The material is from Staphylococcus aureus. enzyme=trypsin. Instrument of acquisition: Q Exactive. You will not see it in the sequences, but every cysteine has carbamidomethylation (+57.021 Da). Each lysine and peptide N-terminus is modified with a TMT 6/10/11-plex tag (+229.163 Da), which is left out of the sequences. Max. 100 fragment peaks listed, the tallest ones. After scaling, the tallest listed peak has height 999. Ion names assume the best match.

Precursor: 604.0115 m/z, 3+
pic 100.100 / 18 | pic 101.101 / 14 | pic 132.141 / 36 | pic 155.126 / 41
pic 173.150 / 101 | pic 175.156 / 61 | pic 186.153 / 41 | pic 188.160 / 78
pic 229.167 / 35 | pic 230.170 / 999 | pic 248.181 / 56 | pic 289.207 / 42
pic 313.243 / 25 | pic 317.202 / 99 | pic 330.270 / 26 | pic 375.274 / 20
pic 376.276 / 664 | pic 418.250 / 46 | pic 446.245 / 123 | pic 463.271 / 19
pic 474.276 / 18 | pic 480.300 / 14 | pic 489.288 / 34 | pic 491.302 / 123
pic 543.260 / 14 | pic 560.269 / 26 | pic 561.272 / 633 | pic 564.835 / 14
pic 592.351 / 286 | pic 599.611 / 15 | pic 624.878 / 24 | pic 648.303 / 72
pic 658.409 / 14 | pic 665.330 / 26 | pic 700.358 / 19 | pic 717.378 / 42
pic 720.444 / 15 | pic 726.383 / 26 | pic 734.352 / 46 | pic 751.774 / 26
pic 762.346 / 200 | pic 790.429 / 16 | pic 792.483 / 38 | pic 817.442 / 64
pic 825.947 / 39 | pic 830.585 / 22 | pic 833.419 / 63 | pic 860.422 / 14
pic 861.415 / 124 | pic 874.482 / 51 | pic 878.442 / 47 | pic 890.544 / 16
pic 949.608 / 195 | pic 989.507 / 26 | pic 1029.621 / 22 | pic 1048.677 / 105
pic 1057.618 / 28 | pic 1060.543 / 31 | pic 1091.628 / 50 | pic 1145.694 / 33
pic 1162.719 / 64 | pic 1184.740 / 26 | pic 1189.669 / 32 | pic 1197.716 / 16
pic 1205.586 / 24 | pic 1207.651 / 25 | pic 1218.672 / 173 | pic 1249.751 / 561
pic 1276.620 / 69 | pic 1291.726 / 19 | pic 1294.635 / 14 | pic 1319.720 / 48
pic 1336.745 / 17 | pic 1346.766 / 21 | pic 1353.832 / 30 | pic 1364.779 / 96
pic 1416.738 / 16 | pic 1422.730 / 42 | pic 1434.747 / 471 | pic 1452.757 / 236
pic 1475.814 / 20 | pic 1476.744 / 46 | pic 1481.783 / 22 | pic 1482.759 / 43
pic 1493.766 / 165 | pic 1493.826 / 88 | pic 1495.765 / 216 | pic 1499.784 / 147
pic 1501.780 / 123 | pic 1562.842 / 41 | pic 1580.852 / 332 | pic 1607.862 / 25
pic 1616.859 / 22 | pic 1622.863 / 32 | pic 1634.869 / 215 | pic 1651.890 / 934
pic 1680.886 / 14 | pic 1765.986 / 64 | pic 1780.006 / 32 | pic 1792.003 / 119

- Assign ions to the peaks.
  376.276 is y1 | 491.302 is y2 | 592.351 is y3 | 949.608 is y4 | 1048.677 is y5 | 1162.719 is y6 | 1249.751 is y7 | 1364.779 is y8 | 1493.826 is y9 | 317.202 is b1 | 446.245 is b2 | 561.272 is b3 | 648.303 is b4 | 762.346 is b5 | 861.415 is b6 | 1218.672 is b7 | 1319.720 is b8 | 1434.747 is b9 | 474.276 is y2-NH3 | 1145.694 is y6-NH3 | 1346.766 is y8-H2O | 1475.814 is y9-H2O | 543.260 is b3-H2O | 1416.738 is b9-H2O | 289.207 is a1 | 418.250 is a2 | 734.352 is a5 | 833.419 is a6 | 1291.726 is a8 | 658.409 is int SNVK | 230.170 is intact tag

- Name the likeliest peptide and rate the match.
  SEDSNVKTDK
Confidence: 99%
Other contenders: none